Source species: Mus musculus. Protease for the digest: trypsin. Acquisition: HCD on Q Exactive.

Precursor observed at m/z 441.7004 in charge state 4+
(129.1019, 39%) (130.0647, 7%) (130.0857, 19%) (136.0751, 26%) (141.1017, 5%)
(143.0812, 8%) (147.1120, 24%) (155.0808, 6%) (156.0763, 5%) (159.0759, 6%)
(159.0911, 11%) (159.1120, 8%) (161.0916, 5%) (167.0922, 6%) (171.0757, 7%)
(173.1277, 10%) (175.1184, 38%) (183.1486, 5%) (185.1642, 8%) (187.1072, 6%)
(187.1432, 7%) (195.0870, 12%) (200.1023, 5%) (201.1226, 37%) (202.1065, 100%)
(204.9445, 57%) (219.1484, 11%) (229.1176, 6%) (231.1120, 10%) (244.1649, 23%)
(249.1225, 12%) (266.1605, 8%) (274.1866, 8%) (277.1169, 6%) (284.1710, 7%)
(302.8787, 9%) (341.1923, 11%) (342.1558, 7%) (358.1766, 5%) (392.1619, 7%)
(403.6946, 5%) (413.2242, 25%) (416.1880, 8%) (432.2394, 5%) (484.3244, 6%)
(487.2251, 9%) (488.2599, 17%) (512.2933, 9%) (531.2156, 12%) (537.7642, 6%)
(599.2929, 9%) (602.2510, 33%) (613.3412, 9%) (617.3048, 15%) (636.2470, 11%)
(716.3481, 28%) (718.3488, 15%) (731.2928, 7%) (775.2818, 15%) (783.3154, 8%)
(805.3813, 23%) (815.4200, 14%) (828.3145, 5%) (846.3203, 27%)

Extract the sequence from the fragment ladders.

Neutral mass 1762.772 Da (precursor m/z 441.7004, 4+).

Start at 19.018 (water plus a proton) and follow the y series from the C-terminus:
y1 147.1120: +128.0942 = K
y2 284.1710: +137.0590 = H
y3 341.1923: +57.0213 = G
y4 488.2599: +147.0676 = F
y5 617.3048: +129.0449 = E
y6 718.3488: +101.0440 = T
y7 805.3813: +87.0325 = S
Delta mass, final y ion to intact peptide (MH+): 958.40 = an unread stretch

b-ion series, N-terminus onward, starting at 1.007 (a proton):
b2 159.0759: +158.0686 = a mass that would fit A + S, or G + T
b(n) 487.2251: +328.1492 = an unread stretch
b(n) 602.2510: +115.0259 = D
b(n) 731.2928: +129.0418 = E
b(n) 846.3203: +115.0275 = D

b 846.3203 plus y 805.3813 differs from the neutral mass plus two protons by 113.09 = L/I

Partial sequence: (158.0686 Da)(328.1492 Da)DEDLSTEFGHK. L is written for L/I.

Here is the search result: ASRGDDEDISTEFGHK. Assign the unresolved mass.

158.0686 = AS (calculated 158.069)
328.1492 = RGD (calculated 328.150)
Total: 1762.776 Da calculated, 1762.772 Da from the precursor.

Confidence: near certain
Explained peaks: y1-H2O (129.1019) | b6 (602.2510) | b8 (846.3203) | y1 (147.1120) | y7 (805.3813) | y1-NH3 (130.0857) | y4 (488.2599) | y6 (718.3488) | y5 (617.3048) | y3 (341.1923) | y5-H2O (599.2929) | b5 (487.2251) | internal SRGD (416.1880) | y2-H2O (266.1605) | y2 (284.1710) | internal FGH (342.1558) | b7 (731.2928) | b2 (159.0759) | b8-H2O (828.3145)